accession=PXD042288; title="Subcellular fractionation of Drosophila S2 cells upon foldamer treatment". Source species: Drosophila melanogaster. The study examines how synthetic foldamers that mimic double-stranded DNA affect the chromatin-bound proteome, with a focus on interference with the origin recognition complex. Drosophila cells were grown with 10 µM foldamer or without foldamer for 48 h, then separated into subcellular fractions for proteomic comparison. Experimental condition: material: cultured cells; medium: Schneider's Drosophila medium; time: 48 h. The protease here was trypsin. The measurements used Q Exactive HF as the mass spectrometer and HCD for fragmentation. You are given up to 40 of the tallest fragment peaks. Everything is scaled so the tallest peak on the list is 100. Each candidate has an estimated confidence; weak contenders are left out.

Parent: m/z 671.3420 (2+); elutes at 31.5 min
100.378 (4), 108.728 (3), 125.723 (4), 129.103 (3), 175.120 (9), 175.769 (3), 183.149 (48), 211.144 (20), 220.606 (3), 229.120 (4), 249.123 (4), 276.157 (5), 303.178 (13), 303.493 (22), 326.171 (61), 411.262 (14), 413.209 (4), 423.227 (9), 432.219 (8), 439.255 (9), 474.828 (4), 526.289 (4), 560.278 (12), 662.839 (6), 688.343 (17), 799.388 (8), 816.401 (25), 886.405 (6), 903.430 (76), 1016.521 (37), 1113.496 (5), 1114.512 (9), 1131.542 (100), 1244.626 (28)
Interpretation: PLDLSQQQEQR [99%]
Formula: C55H92N18O21
Theoretical neutral mass: 1340.6684 Da
Precursor mass error: +0.7 ppm
Intensity explained: 85%
Cleavages seen: 10 of 10
Species: Drosophila melanogaster
Measured neutral mass: 1340.669 Da
Order not fixed by the main ion series: none
Peaks accounted for: 175.120 is y1, 183.149 is a2, 211.144 is b2, 229.120 is internal LD, 303.178 is y2, 326.171 is b3, 411.262 is a4, 432.219 is y3, 439.255 is b4, 526.289 is b5, 560.278 is y4, 688.343 is y5, 816.401 is y6, 886.405 is y7-17, 903.430 is y7, 1016.521 is y8, 1114.512 is y9-17, 1131.542 is y9, 1244.626 is y10